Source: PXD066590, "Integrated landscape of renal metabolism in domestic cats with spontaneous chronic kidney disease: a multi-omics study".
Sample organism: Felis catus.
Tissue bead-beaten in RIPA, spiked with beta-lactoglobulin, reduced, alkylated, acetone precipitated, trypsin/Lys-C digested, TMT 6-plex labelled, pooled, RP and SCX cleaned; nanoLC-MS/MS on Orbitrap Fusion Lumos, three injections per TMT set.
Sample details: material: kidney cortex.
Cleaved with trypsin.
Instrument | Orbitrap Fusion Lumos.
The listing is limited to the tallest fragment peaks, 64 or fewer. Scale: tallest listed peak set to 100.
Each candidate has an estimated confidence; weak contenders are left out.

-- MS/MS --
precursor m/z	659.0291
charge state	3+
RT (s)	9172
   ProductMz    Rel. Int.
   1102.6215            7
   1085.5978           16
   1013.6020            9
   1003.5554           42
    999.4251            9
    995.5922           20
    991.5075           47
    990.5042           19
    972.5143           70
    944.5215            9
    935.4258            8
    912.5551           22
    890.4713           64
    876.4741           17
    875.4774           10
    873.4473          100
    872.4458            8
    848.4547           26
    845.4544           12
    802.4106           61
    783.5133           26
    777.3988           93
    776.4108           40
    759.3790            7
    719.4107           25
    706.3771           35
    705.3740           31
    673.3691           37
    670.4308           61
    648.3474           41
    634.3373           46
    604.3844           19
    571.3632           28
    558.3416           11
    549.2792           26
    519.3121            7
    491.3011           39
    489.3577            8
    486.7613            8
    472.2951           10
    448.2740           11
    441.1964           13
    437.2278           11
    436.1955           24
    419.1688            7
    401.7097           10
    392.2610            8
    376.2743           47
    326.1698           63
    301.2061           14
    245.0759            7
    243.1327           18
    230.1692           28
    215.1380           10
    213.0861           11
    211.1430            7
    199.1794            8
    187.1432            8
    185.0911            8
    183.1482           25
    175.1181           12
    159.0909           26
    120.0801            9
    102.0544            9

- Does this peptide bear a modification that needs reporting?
  Yes, the peptide is modified: a TMT 6/10/11-plex tag on the N-terminus and carbamidomethylation on C14.

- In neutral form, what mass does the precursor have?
  A neutral mass of 1974.065 Da follows from (m/z − 1.00728) × 3.

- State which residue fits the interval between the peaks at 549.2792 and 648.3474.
  The gap equals 99.0682 and corresponds to valine (V), which has a residue mass of 99.0684.

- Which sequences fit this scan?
  [TMT6plex]-GLGTDEAVIIEVLC[Carbamidomethyl]TR
Estimated probability: 99%

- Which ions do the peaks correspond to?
  imm(E) 102.0544 | y1 175.1181 | int IE-CO 215.1380 | whole tag 230.1692 | int IE 243.1327 | int DE 245.0759 | y3-NH3 419.1688 | y3 436.1955 | y7-NH3²⁺ 437.2278 | y4 549.2792 | b4 558.3416 | y5 648.3474 | b5 673.3691 | y6-H2O 759.3790 | b6 802.4106 | a7 845.4544 | b7 873.4473 | y7 890.4713 | a8 944.5215 | b8 972.5143 | y8 1003.5554 | b9 1085.5978 | y9 1102.6215